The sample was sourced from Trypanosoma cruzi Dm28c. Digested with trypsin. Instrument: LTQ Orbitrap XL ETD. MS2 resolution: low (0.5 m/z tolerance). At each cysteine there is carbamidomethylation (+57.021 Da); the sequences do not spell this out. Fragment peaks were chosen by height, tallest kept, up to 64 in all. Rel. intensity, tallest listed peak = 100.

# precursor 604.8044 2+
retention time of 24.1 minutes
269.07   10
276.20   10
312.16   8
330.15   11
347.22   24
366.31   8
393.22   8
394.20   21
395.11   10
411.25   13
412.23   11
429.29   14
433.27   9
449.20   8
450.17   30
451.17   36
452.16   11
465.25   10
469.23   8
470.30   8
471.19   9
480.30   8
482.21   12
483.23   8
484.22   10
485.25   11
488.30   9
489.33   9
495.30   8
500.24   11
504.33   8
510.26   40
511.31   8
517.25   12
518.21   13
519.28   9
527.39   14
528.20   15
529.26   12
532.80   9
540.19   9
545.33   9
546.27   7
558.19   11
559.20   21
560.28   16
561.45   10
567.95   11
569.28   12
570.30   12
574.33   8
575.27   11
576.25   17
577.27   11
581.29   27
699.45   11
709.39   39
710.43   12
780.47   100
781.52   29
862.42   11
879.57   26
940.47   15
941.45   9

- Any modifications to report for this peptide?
  Negative.

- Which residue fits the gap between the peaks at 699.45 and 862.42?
  The gap amounts to 162.97; the matching residue is tyrosine (Y) at residue mass 163.06.

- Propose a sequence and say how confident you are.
  #1 GSGQVAQAYATR, near certain, 99%

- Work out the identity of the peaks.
  276.20 is y2+, 312.16 is b4-H2O+, 330.15 is b4+, 347.22 is y3+, 411.25 is b5-H2O+, 429.29 is b5+, 482.21 is b6-H2O+, 495.30 is y9-H2O++, 500.24 is b6+, 504.33 is y9++, 510.26 is y4+, 511.31 is y4+ M+1, 532.80 is y10++, 581.29 is y5+, 699.45 is b8+, 709.39 is y6+, 710.43 is y6+ M+1, 780.47 is y7+, 781.52 is y7+ M+1, 862.42 is b9+, 879.57 is y8+

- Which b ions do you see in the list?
  b4, b5, b6, b8 and b9.

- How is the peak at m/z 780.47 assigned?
  m/z 780.47 corresponds to y7+, i.e. the last 7 residues (AQAYATR), charge 1+.